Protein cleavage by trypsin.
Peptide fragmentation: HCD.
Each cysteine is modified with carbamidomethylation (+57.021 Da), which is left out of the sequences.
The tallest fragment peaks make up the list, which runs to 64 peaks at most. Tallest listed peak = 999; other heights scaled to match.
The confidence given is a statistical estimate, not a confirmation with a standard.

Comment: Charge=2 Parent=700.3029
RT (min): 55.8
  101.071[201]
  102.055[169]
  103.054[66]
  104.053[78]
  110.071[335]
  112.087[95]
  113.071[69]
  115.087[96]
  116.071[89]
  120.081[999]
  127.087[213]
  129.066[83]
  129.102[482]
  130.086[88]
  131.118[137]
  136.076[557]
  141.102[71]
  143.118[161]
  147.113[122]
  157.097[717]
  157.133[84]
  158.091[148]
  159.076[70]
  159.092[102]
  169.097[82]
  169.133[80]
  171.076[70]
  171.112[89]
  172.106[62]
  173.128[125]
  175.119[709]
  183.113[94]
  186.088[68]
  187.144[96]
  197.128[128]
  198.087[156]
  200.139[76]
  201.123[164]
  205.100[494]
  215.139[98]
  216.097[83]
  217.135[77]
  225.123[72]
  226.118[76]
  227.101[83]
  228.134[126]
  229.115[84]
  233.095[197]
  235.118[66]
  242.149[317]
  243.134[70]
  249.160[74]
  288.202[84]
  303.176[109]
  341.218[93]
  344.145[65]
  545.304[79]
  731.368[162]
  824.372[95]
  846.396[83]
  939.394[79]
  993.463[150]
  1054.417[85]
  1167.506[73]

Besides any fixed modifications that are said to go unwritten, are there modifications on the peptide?
No, there is none to report.

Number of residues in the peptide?
Number of residues: 11.

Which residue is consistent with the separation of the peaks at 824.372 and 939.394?
Here the gap is 115.022, a match for aspartate (D) with its residue mass of 115.027.

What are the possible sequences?
* TMLDDLCNFDR - confident, 99%

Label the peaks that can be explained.
104.053 imm. M, 112.087 imm. R-NH3, 120.081 imm. F, 158.091 y1-NH3, 175.119 y1, 205.100 a2, 233.095 b2, 344.145 LDD internal, 824.372 y6, 939.394 y7, 1054.417 y8, 1167.506 y9

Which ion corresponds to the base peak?
That's imm. F at m/z 120.081, in other words the immonium ion of phenylalanine.

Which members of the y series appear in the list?
y1, y6, y7, y8 and y9.

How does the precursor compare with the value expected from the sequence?
theoretical_mz=700.3027; error=+0.3 ppm.

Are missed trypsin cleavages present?
Missed cleavages: none.